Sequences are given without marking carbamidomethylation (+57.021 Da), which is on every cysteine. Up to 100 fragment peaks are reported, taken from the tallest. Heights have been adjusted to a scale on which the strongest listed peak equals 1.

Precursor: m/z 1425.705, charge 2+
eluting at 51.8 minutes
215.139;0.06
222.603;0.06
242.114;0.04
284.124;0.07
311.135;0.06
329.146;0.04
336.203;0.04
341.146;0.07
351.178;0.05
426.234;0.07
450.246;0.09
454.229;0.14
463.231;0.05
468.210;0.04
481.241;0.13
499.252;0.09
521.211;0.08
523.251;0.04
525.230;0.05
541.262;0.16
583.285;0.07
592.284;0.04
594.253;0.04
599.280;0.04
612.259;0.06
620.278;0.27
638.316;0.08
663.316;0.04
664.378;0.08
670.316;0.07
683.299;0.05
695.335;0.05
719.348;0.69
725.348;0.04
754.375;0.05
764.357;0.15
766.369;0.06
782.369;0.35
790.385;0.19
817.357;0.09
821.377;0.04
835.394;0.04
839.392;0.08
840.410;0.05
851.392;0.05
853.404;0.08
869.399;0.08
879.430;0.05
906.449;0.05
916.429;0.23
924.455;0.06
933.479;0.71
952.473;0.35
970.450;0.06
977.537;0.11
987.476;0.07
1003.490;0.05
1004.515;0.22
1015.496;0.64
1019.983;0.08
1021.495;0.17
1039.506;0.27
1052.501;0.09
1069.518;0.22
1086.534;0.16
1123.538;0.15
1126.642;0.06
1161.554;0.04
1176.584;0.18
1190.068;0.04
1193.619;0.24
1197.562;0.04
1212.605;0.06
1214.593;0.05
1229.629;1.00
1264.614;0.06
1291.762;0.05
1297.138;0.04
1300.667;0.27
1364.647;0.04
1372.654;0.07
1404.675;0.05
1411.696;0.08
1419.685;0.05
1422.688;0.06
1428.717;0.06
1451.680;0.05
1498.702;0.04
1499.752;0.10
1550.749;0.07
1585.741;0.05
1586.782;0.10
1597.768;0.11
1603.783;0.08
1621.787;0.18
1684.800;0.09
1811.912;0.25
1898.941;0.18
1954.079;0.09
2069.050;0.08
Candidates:
- VASGPSPGEGISPQSAQAPQAPGDNHVVPV, 0.99
Calculated monoisotopic mass: 2849.3944 Da
Taxon: Homo sapiens
Order not shown by the fragments: V1-S3, G4-S6, P7-E9, P13-Q14, P19-Q20, P22-D24, N25-V28, P29-V30
Fragment annotation: y2 +PV 215.139; y6 664.378; y9 +PGD 933.479; y10 +A 1004.515; y12 +PQ 1229.629; y13 +A 1300.667; y14 +Q 1428.717; y15 +A 1499.752; y16 +S 1586.782; y18 +PQ 1811.912; y18^2+ 906.449; y19 +S 1898.941; y21 +GI 2069.050; y24^2+ +PGE 1176.584; y27^2+ +GPS 1297.138; b6 499.252; b9 +PGE 782.369; b10 +G 839.392; b11 +I 952.473; b12 +S 1039.506; b14 +PQ 1264.614; b16 +SA 1422.688; b17 +Q 1550.749; b18 +A 1621.787; y12-NH3 1212.605; y14-NH3 1411.696; b6-H2O 481.241; b9-H2O 764.357; b10-H2O 821.377; b12-H2O 1021.495; b16-H2O 1404.675; b18-H2O 1603.783; a9 754.375; int(SGP) 242.114; int(PGE) 284.124; int(SGPS) 329.146; int(HVV) 336.203; int(PGEG) 341.146; int(NHV) 351.178; int(ISPQ) 426.234; int(NHVV) 450.246; int(PGEGI) 454.229; int(PSPGE) 468.210; int(PGDNH) 521.211; int(PSPGEG) 525.230; int(PGEGIS) 541.262; int(PQSAQA) 583.285; int(PGDNHV) 620.278

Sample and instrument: Origin (species): Homo sapiens. Sample conditions: material: kidney tissue; method: LC-MS/MS, Q Exactive HF. Ion dissociation was performed by HCD.